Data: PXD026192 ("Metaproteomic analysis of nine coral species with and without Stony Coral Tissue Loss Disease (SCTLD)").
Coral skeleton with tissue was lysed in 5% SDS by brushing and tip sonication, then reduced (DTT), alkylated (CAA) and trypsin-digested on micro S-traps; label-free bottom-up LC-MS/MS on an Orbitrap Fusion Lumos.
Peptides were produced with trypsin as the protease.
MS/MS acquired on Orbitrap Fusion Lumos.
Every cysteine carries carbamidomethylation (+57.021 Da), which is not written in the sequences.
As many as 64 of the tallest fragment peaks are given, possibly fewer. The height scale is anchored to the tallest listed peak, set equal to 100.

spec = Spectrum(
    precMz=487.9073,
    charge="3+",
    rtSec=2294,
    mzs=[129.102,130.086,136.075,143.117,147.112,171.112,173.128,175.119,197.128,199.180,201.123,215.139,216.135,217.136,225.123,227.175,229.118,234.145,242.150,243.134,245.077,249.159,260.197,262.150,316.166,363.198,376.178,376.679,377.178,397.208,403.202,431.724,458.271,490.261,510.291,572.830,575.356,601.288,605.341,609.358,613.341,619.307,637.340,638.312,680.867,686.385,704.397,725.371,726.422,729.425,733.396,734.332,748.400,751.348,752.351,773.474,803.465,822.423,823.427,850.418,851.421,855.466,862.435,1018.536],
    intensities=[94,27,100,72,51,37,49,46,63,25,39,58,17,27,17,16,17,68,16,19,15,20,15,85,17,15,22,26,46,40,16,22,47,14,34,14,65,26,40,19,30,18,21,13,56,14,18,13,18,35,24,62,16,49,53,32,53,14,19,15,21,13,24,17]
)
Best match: ELEDLKDEIDSR, 0.99
Chemical formula: C60H100N16O26; Calculated mass: 1460.6995 Da; Explained intensity: 21%; Bond coverage: 8 of 11; Observed mass: 1460.700 Da
Peaks accounted for: 175.119 y(1)+, 262.150 y(2)+, 377.178 y(3)+, 490.261 y(4)+, 619.307 y(5)+, 734.332 y(6)+, 862.435 y(7)+, 431.724 y(7)++, 243.134 b(2)+, 601.288 y(5)-H2O+, 225.123 b(2)-H2O+, 215.139 a(2)+
Further peaks fit a co-eluting peptide: AGLQFPVSR (2+, m/z 487.78): 242.150 b(3)+, 458.271 y(4)+, 605.341 y(5)+, 733.396 y(6)+